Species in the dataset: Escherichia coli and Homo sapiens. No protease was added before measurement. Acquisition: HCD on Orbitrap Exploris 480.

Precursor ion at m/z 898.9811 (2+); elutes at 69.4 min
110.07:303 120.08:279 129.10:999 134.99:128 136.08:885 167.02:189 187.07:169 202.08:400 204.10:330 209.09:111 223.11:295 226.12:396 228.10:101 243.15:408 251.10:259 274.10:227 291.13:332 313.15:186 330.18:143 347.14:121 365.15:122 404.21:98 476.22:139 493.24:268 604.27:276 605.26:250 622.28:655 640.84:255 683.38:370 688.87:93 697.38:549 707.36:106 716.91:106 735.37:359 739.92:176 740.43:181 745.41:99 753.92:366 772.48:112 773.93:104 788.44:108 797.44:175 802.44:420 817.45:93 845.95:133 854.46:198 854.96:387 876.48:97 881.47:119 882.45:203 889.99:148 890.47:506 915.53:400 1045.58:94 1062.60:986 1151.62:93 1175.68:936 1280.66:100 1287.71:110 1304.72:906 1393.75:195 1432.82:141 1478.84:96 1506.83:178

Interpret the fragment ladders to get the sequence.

Converting the precursor at m/z 898.9811 (2+) to neutral mass gives 1795.948 Da.

Starting from water plus a proton (19.018), the y series reads from the C-terminus:
y2 204.10: +185.08 = a gap, perhaps A + N, or G + Q
y3 291.13: +87.03 = S
y4 404.21: +113.08 = L/I
y(n) 802.44: +398.23 = a gap, left open
y(n) 915.53: +113.09 = L/I
y(n) 1062.60: +147.07 = F
y(n) 1175.68: +113.08 = L/I
y(n) 1304.72: +129.04 = E
y(n) 1432.82: +128.10 = K
Whole peptide (MH+) minus the last y ion: 364.13 = a gap, left open

The b ions, taken from the N-terminus, build up from a proton (1.007):
b2 251.10: +250.09 = a gap, perhaps C + F, or S + Y
b3 365.15: +114.05 = N
b4 493.24: +128.09 = K
b5 622.28: +129.04 = E
b6 735.37: +113.09 = L/I
b(n) 1151.62: +416.25 = a gap, left open
b(n) 1280.66: +129.04 = E
b(n) 1393.75: +113.09 = L/I
b(n) 1506.83: +113.08 = L/I
Gap between the last b ion and the whole peptide (MH+, less water): 272.11 = a gap, left open

b 1151.62 plus y 802.44 differs from the neutral mass plus two protons by 156.10 = R

So far the sequence reads [gap 250.09]NKELFLRELLS[gap 185.08], with masses in place of the unread parts. Each L may be isoleucine.

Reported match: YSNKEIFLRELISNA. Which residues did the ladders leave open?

YS weighs 250.095, for the gap of 250.09.
NA weighs 185.080, for the gap of 185.08.
Total: 1795.947 Da calculated, 1795.948 Da from the precursor.

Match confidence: 0.99
Matched peaks: 120.08 [imm F]; 136.08 [imm Y]; 187.07 [y2-NH3]; 202.08 [internal SN]; 204.10 [y2]; 223.11 [a2]; 243.15 [internal NK]; 251.10 [b2]; 274.10 [y3-NH3]; 291.13 [y3]; 330.18 [internal SNK]; 347.14 [b3-H2O]; 365.15 [b3]; 404.21 [y4]; 476.22 [b4-NH3]; 493.24 [b4]; 604.27 [b5-H2O]; 605.26 [b5-NH3]; 622.28 [b5]; 640.84 [b10++]; 688.87 [b11-NH3++]; 697.38 [b11++]; 716.91 [y12++]; 735.37 [b6]; 745.41 [b12-NH3++]; 753.92 [b12++]; 773.93 [y13++]; 788.44 [b13-H2O++]; 797.44 [b13++]; 802.44 [y7]; 817.45 [y14++]; 845.95 [b14-NH3++]; 854.46 [b14++]; 854.96 [b14++ 13C]; 890.47 [parent-NH3++]; 915.53 [y8]; 1045.58 [y9-NH3]; 1062.60 [y9]; 1151.62 [b9]; 1175.68 [y10]; 1280.66 [b10]; 1287.71 [y11-NH3]; 1304.72 [y11]; 1393.75 [b11]; 1432.82 [y12]; 1478.84 [a12]; 1506.83 [b12]